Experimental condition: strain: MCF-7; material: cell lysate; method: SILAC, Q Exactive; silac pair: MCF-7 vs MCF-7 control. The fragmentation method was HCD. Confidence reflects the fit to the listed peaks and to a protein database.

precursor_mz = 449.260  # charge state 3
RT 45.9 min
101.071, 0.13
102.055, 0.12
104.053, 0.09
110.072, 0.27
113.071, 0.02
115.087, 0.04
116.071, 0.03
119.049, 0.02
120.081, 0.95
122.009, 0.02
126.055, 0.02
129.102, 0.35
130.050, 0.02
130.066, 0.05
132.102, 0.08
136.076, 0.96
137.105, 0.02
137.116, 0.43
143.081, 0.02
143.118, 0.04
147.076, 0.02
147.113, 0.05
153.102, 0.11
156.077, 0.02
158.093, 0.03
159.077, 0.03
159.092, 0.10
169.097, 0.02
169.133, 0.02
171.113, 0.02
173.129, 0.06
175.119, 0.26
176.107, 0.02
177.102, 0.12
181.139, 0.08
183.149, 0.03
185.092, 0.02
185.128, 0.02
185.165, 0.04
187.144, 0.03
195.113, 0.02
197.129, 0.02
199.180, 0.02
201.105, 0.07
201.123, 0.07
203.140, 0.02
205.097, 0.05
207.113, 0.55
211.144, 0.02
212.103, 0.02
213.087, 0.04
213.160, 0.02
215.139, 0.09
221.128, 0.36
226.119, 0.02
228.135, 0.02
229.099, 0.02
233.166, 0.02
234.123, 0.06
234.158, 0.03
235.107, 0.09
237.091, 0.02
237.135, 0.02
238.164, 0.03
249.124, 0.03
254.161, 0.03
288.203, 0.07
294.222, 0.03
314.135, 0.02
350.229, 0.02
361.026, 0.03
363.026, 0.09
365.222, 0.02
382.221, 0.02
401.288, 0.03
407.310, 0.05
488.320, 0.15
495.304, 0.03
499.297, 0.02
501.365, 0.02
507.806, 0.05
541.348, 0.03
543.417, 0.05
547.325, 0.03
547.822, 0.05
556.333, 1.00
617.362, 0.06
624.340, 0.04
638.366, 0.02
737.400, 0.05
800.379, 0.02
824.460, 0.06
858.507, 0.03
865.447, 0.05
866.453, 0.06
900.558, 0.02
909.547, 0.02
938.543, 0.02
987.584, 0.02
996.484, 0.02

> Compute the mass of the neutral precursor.
Computed: 1344.758 Da. Method: (m/z − 1.00728) × 3.

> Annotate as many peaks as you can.
556.333 y9++; 136.076 imm Y; 207.113 a2; 175.119 y1; 488.320 y4; 101.071 imm Q; 102.055 imm E; 235.107 b2; 288.203 y2; 617.362 y5; 507.806 y8++; 547.822 y9-NH3++; 858.507 y7; 158.093 y1-NH3; 547.325 y9-H2O++; 495.304 internal-PRQL; 401.288 y3; 499.297 y8-NH3++; 382.221 internal-PRQ

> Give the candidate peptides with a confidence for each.
AYPRQLESLIR 99%

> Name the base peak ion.
The annotation at m/z 556.333 is y9++, which stands for the last 9 residues (PRQLESLIR), charge 2+.

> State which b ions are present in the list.
b2.